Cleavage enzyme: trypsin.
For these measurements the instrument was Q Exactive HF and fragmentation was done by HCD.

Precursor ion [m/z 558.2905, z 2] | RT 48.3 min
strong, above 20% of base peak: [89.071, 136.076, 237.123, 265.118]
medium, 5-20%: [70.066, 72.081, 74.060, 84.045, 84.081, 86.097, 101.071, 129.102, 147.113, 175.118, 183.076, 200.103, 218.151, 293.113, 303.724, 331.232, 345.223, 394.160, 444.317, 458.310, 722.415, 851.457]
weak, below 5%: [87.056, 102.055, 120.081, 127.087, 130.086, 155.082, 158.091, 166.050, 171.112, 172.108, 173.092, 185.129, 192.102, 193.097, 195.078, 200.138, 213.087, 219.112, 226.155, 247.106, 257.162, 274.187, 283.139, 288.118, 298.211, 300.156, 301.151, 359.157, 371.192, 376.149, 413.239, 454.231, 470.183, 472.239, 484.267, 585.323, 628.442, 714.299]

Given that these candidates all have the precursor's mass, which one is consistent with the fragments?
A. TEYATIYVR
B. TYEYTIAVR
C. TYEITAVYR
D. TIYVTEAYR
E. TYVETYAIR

Best fit: B
The matched b and y ions number 4 for A, 8 for B, 5 for C, 1 for D and 3 for E.

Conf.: almost certain, 99%
Identified fragments:
- 175.118: y1
- 274.187: y2
- 345.223: y3
- 458.310: y4
- 722.415: y6
- 851.457: y7
- 265.118: b2
- 394.160: b3
- 158.091: y1-NH3
- 257.162: y2-NH3
- 247.106: b2-H2O
- 376.149: b3-H2O
- 74.060: a1
- 237.123: a2
- 171.112: int AV
- 185.129: int IA
- 293.113: int YE
- 72.081: imm(V)
- 84.045: imm(E-H2O)
- 86.097: imm(L/I)
- 102.055: imm(E)
- 136.076: imm(Y)